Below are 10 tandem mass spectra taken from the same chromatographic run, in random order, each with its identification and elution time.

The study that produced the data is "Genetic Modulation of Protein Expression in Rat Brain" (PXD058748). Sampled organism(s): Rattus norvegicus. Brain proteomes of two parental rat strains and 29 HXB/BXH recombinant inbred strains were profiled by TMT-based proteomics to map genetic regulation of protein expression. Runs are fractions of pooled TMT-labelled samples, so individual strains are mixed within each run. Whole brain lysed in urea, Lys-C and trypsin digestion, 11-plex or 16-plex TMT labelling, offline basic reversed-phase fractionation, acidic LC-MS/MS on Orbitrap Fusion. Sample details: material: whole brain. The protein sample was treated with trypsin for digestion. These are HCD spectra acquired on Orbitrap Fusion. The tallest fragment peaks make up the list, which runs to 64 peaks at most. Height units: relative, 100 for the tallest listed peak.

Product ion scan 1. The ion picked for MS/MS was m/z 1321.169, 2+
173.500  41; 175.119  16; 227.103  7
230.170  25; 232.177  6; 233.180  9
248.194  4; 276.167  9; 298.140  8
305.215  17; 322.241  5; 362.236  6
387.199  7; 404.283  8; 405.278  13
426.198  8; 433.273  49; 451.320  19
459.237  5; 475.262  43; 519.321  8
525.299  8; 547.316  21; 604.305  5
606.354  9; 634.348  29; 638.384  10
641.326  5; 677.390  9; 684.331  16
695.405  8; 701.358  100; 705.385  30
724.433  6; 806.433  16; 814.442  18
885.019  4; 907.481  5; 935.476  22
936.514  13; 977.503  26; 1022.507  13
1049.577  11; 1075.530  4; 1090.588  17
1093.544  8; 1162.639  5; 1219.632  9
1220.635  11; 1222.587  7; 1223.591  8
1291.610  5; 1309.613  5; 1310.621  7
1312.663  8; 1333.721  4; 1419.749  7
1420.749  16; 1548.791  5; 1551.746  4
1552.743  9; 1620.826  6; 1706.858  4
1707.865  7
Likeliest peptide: (+304.21)-QNSATESAESIEIYIPEAQTR (prob. 0.99)
Peaks accounted for:
175.119	y1+
276.167	y2+
475.262	y4+
604.305	y5+
701.358	y6+
814.442	y7+
977.503	y8+
1090.588	y9+
1219.632	y10+
1419.749	y12+
1548.791	y13+
1706.858	y15+
433.273	b1+
547.316	b2+
634.348	b3+
705.385	b4+
806.433	b5+
935.476	b6+
1022.507	b7+
1093.544	b8+
1222.587	b9+
1309.613	b10+
1551.746	b12+
387.199	y3-NH3+
684.331	y6-NH3+
1075.530	b8-H2O+
1291.610	b10-H2O+
405.278	a1+
519.321	a2+
606.354	a3+
677.390	a4+
907.481	a6+
1312.663	prec-NH3++
227.103	internal-PE
298.140	internal-PEA
426.198	internal-PEAQ
305.215	tag ion
1220.635	y10+ iso1
1223.591	b9+ iso1
1310.621	b10+ iso1
1707.865	y15+ iso1
Recorded at 79.1 min

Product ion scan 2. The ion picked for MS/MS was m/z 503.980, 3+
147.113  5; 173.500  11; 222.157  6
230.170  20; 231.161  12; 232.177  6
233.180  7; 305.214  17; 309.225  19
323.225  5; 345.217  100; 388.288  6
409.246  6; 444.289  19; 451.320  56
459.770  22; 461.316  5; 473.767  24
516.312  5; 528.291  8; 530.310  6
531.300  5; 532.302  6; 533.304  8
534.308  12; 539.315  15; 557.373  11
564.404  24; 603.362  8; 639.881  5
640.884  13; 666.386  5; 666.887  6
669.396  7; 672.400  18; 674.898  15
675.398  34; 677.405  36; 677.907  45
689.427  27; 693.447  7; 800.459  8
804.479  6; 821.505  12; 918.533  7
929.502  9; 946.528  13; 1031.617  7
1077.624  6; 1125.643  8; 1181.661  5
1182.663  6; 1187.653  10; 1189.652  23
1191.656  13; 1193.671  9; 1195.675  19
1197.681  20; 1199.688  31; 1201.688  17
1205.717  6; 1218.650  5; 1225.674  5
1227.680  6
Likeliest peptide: (+304.21)-RVEQEIK(+304.21) (prob. 0.98)
Peaks accounted for:
451.320	y1+
564.404	y2+
693.447	y3+
821.505	y4+
461.316	b1+
231.161	b1++
689.427	b3+
345.217	b3++
409.246	b4++
946.528	b5+
473.767	b5++
530.310	b6++
804.479	y4-NH3+
516.312	y6-H2O++
672.400	b3-NH3+
800.459	b4-NH3+
929.502	b5-NH3+
918.533	a5+
305.214	tag ion
Recorded at 34.3 min

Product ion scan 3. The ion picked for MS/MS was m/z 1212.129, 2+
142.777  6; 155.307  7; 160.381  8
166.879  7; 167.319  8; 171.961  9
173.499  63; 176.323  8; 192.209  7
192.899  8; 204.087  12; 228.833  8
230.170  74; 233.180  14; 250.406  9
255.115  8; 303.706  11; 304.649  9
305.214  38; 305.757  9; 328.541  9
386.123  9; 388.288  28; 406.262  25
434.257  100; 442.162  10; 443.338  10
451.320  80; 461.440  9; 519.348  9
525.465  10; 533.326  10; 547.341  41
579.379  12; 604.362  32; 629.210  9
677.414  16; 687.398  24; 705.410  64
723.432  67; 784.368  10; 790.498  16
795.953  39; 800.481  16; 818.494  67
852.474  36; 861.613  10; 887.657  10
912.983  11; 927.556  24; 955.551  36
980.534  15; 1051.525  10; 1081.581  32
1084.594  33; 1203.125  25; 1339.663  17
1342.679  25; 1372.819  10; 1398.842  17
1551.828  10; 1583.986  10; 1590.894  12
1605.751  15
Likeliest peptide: (+304.21)-ELGTLHEEETQEGSQK(+304.21) (prob. 0.99)
Peaks accounted for:
451.320	y1+
579.379	y2+
723.432	y4+
852.474	y5+
980.534	y6+
1081.581	y7+
1339.663	y9+
434.257	b1+
547.341	b2+
604.362	b3+
705.410	b4+
818.494	b5+
955.551	b6+
1084.594	b7+
1342.679	b9+
687.398	b4-H2O+
800.481	b5-H2O+
406.262	a1+
519.348	a2+
677.414	a4+
790.498	a5+
927.556	a6+
1203.125	prec-H2O++
305.214	tag ion
Recorded at 35.2 min

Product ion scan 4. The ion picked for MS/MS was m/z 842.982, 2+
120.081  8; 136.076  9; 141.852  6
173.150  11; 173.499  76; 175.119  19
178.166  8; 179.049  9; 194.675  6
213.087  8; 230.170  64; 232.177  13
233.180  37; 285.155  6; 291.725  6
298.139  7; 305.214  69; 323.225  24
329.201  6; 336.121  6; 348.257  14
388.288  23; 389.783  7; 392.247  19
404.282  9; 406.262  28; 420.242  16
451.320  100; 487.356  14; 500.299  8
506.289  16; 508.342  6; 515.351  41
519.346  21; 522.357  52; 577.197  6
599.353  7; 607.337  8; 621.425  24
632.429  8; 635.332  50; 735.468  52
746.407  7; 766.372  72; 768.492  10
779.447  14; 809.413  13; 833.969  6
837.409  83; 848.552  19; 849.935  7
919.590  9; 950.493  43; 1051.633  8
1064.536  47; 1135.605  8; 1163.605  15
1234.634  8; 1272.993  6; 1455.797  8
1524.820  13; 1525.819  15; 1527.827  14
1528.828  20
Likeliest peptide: (+304.21)-SNEMAINVAK(+304.21) (prob. 0.99)
Peaks accounted for:
451.320	y1+
522.357	y2+
621.425	y3+
735.468	y4+
848.552	y5+
919.590	y6+
392.247	b1+
506.289	b2+
635.332	b3+
766.372	b4+
837.409	b5+
950.493	b6+
1064.536	b7+
1163.605	b8+
1234.634	b9+
607.337	a3+
809.413	a5+
1135.605	a8+
833.969	prec-H2O++
285.155	internal-NVA
305.214	tag ion
Recorded at 49.3 min

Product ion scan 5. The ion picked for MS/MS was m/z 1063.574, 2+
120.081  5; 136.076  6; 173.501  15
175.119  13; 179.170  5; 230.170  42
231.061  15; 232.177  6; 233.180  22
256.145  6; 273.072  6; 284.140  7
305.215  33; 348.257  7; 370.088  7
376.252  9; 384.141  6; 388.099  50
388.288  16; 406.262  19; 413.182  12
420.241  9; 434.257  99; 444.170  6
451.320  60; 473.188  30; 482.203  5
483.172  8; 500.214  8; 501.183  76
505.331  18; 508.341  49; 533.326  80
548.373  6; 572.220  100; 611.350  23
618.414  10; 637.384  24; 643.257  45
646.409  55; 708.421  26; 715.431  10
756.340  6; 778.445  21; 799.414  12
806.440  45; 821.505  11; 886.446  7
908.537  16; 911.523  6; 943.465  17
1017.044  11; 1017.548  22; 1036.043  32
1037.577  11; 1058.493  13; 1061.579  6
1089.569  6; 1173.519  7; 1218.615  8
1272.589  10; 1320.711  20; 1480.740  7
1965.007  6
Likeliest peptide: (+304.21)-EVIC(+57.02)PWESLAEGK(+304.21) (prob. 0.99)
Peaks accounted for:
451.320	y1+
508.341	y2+
637.384	y3+
708.421	y4+
821.505	y5+
908.537	y6+
1037.577	y7+
1320.711	y9+
1480.740	y10+
434.257	b1+
533.326	b2+
646.409	b3+
806.440	b4+
1089.569	b6+
1218.615	b7+
406.262	a1+
505.331	a2+
618.414	a3+
778.445	a4+
1061.579	a6+
256.145	internal-PW-CO
284.140	internal-PW
413.182	internal-PWE
444.170	internal-C(+57.02)PW
500.214	internal-PWES
305.215	tag ion
Recorded at 90.4 min

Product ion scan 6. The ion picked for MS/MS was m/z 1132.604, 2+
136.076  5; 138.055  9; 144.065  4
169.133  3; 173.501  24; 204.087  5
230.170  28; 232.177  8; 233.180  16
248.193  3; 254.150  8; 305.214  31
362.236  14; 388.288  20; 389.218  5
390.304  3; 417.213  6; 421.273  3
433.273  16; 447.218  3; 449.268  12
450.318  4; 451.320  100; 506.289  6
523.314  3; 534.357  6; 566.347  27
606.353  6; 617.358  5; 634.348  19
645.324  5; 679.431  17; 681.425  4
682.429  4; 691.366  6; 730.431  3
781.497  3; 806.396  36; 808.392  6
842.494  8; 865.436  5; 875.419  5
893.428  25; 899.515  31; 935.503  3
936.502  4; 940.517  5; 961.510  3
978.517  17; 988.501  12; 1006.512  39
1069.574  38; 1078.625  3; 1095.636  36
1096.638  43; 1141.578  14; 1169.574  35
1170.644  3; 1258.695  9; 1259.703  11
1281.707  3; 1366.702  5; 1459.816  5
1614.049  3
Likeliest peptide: (+304.21)-GSGQGDSLYPVGYLDK(+304.21) (prob. 0.99)
Peaks accounted for:
451.320	y1+
566.347	y2+
679.431	y3+
842.494	y4+
899.515	y5+
1095.636	y7+
1258.695	y8+
362.236	b1+
449.268	b2+
506.289	b3+
634.348	b4+
691.366	b5+
806.396	b6+
893.428	b7+
1006.512	b8+
1169.574	b9+
875.419	b7-H2O+
988.501	b8-H2O+
421.273	a2+
606.353	a4+
865.436	a7+
978.517	a8+
1141.578	a9+
254.150	internal-PVG
417.213	internal-YPVG
645.324	internal-PVGYLD
136.076	Y immonium
305.214	tag ion
1096.638	y7+ iso1
1259.703	y8+ iso1
Recorded at 76.4 min

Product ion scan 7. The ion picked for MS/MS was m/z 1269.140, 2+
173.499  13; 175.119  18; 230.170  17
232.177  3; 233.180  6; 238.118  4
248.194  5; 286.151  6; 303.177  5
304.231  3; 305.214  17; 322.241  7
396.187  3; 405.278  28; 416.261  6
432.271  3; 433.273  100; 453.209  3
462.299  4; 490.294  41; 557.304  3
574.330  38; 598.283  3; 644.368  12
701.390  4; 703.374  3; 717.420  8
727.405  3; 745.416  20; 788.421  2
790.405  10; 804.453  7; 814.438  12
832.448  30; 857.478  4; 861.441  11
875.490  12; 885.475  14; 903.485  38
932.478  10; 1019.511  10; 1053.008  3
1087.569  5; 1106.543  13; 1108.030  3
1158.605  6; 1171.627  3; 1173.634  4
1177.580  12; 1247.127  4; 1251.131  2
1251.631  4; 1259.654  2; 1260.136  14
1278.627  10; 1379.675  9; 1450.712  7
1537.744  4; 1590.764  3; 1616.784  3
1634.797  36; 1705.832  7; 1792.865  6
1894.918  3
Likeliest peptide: (+304.21)-QGPGTSAPSATTASSAASEGTLQR (prob. 0.99)
Peaks accounted for:
175.119	y1+
303.177	y2+
416.261	y3+
574.330	y5+
703.374	y6+
790.405	y7+
861.441	y8+
932.478	y9+
1019.511	y10+
1106.543	y11+
1177.580	y12+
1278.627	y13+
1379.675	y14+
1450.712	y15+
1537.744	y16+
1634.797	y17+
1705.832	y18+
1792.865	y19+
1053.008	y23++
433.273	b1+
490.294	b2+
644.368	b4+
745.416	b5+
832.448	b6+
903.485	b7+
1087.569	b9+
1158.605	b10+
1259.654	b11+
286.151	y2-NH3+
557.304	y5-NH3+
1616.784	y17-H2O+
727.405	b5-H2O+
814.438	b6-H2O+
885.475	b7-H2O+
405.278	a1+
462.299	a2+
717.420	a5+
804.453	a6+
875.490	a7+
1260.136	prec-H2O++
305.214	tag ion
Recorded at 28.3 min

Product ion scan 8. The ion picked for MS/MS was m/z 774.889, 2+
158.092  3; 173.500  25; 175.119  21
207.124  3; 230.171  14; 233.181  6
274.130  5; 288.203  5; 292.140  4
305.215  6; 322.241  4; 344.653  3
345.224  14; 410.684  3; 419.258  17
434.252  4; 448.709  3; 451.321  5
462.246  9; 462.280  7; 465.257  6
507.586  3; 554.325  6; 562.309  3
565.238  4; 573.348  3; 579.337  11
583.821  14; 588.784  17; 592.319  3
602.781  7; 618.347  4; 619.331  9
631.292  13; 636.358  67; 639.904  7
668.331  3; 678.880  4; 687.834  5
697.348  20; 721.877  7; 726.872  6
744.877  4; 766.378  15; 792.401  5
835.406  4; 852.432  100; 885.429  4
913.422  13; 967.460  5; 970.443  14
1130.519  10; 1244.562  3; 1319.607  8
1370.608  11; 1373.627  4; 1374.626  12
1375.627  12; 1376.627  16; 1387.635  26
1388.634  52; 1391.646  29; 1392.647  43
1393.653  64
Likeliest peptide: (+304.21)-NYDSEGPHGLR (prob. 0.99)
Peaks accounted for:
175.119	y1+
288.203	y2+
345.224	y3+
579.337	y5+
636.358	y6+
852.432	y8+
967.460	y9+
1130.519	y10+
419.258	b1+
697.348	b3+
913.422	b5+
970.443	b6+
602.781	b8++
631.292	b9++
687.834	b10++
158.092	y1-NH3+
465.257	y4-NH3+
562.309	y5-NH3+
619.331	y6-NH3+
835.406	y8-NH3+
554.325	a2+
885.429	a5+
766.378	prec-NH3++
292.140	internal-GPH
305.215	tag ion
Recorded at 18.7 min

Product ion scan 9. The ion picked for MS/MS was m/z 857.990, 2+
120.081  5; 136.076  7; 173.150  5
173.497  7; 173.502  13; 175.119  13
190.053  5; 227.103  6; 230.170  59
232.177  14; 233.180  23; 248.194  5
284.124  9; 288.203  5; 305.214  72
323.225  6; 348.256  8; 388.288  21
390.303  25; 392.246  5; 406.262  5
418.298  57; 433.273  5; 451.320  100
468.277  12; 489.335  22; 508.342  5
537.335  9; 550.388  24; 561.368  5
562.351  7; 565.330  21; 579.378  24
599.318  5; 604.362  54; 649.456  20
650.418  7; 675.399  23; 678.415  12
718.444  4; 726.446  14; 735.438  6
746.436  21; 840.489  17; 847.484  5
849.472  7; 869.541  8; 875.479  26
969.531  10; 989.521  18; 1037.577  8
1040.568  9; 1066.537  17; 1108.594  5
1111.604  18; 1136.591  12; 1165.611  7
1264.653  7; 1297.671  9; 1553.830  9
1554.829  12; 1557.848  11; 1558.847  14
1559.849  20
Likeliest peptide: (+304.21)-LADAAENFQK(+304.21) (prob. 0.90)
Peaks accounted for:
451.320	y1+
579.378	y2+
726.446	y3+
840.489	y4+
969.531	y5+
1040.568	y6+
1111.604	y7+
1297.671	y9+
418.298	b1+
489.335	b2+
604.362	b3+
675.399	b4+
746.436	b5+
875.479	b6+
989.521	b7+
1136.591	b8+
1264.653	b9+
561.368	y2-H2O+
562.351	y2-NH3+
390.303	a1+
718.444	a5+
847.484	a6+
1108.594	a8+
849.472	prec-NH3++
120.081	F immonium
305.214	tag ion
Recorded at 59.0 min

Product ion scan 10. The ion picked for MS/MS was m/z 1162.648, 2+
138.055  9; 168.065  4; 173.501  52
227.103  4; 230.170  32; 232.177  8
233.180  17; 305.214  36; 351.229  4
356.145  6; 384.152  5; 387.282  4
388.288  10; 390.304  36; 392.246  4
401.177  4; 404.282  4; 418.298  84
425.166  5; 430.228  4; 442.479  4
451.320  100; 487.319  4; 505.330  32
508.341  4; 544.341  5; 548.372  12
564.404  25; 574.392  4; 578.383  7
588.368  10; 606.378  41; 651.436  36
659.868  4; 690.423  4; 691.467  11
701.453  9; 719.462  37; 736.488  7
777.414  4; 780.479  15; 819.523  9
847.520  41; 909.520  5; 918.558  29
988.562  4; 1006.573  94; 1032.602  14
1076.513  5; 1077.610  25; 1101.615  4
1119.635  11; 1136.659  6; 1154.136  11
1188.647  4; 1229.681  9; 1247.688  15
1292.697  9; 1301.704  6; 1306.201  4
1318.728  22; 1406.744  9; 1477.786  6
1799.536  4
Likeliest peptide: (+304.21)-ISTLQANSQAPEESIK(+304.21) (prob. 0.99)
Peaks accounted for:
451.320	y1+
564.404	y2+
651.436	y3+
780.479	y4+
909.520	y5+
1006.573	y6+
1077.610	y7+
1292.697	y9+
1406.744	y10+
1477.786	y11+
418.298	b1+
505.330	b2+
606.378	b3+
719.462	b4+
847.520	b5+
918.558	b6+
1032.602	b7+
1119.635	b8+
1247.688	b9+
1318.728	b10+
988.562	y6-H2O+
1188.647	y8-NH3+
487.319	b2-H2O+
588.368	b3-H2O+
701.453	b4-H2O+
1101.615	b8-H2O+
1229.681	b9-H2O+
1301.704	b10-NH3+
390.304	a1+
578.383	a3+
691.467	a4+
819.523	a5+
1154.136	prec-NH3++
227.103	internal-PE
356.145	internal-PEE
401.177	internal-QANS
430.228	internal-STLQ
305.214	tag ion
Recorded at 59.1 min